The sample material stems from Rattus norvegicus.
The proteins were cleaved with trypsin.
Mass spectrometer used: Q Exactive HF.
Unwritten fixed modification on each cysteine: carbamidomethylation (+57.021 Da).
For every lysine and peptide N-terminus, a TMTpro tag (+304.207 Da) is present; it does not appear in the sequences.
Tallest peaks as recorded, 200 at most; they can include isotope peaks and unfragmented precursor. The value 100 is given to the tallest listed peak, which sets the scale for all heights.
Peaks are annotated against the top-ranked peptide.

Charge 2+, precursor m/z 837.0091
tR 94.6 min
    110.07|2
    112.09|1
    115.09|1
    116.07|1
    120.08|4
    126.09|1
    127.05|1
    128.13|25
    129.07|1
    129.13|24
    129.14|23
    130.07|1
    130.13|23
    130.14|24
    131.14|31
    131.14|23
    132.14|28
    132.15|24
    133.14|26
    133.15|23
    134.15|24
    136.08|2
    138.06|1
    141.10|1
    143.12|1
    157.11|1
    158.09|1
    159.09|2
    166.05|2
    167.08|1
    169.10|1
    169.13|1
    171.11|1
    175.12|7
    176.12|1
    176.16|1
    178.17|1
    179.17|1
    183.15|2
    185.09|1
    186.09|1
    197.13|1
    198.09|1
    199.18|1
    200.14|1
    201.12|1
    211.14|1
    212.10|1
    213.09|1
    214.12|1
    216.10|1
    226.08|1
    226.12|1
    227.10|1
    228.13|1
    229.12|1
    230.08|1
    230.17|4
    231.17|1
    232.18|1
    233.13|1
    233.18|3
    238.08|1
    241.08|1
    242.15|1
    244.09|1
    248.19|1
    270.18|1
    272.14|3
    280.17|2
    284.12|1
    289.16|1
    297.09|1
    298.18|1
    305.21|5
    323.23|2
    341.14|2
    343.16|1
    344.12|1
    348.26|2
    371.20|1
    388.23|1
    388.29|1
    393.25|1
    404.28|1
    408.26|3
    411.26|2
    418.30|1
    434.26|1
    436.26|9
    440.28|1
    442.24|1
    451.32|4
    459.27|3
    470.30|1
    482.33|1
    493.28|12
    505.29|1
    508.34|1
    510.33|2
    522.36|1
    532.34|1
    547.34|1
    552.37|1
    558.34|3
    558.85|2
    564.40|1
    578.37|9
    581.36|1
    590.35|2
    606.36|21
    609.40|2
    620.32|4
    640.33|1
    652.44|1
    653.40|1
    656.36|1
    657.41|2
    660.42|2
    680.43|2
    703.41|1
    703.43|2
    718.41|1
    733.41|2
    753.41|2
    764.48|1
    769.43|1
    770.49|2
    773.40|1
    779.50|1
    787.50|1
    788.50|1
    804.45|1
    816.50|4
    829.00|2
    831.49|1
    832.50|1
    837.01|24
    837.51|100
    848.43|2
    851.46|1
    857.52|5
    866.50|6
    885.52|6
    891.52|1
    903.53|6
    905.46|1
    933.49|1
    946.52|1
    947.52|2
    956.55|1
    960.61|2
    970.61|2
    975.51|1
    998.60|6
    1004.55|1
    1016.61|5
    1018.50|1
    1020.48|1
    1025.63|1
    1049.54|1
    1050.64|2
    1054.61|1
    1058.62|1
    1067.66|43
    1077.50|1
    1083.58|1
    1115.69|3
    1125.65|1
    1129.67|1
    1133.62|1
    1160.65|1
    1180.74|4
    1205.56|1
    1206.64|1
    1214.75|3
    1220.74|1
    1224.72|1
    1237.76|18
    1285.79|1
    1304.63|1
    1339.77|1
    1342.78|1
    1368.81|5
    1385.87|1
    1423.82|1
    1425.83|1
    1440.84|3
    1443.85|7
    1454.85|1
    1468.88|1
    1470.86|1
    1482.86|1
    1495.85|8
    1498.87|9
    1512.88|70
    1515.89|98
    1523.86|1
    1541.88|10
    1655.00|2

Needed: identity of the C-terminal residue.
R, that is, arginine.

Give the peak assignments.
{"112.09": "imm(R-NH3)", "128.13": "reporter ion", "129.13": "reporter ion", "129.14": "reporter ion", "130.13": "reporter ion", "130.14": "reporter ion", "131.14": "reporter ion", "131.14": "reporter ion", "132.14": "reporter ion", "132.15": "reporter ion", "133.14": "reporter ion", "133.15": "reporter ion", "134.15": "reporter ion", "157.11": "y1-H2O", "158.09": "y1-NH3", "175.12": "y1", "176.12": "y1 isotope", "270.18": "internal-VVA", "272.14": "y2-NH3", "280.17": "internal-PIS-H2O", "289.16": "y2", "298.18": "internal-PIS", "305.21": "tag ion", "371.20": "y3-NH3", "388.23": "y3", "408.26": "a1", "411.26": "internal-LPIS", "436.26": "b1", "442.24": "y4-NH3", "459.27": "y4", "493.28": "b2", "510.33": "internal-PISLV", "558.34": "y5", "578.37": "a3", "606.36": "b3", "609.40": "internal-PISLVV", "657.41": "y6", "703.41": "b4", "770.49": "y7", "788.50": "a5", "816.50": "b5", "837.01": "precursor++", "857.52": "y8", "885.52": "b6-H2O", "903.53": "b6", "970.61": "y9", "998.60": "b7-H2O", "1016.61": "b7", "1050.64": "y10-NH3", "1067.66": "y10", "1115.69": "b8", "1180.74": "y11", "1214.75": "b9", "1220.74": "y12-NH3", "1237.76": "y12", "1285.79": "b10"}

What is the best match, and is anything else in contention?
MGLPISLVVAVNR, confident, 99%
Probably mixed in: GIDIQDVSMVVNYDMAK, 3+, precursor 836.11. Ions: y1 451.32, y2 522.36, b3 590.35, y3 653.40, b4 703.43, b5 831.49, b6 946.52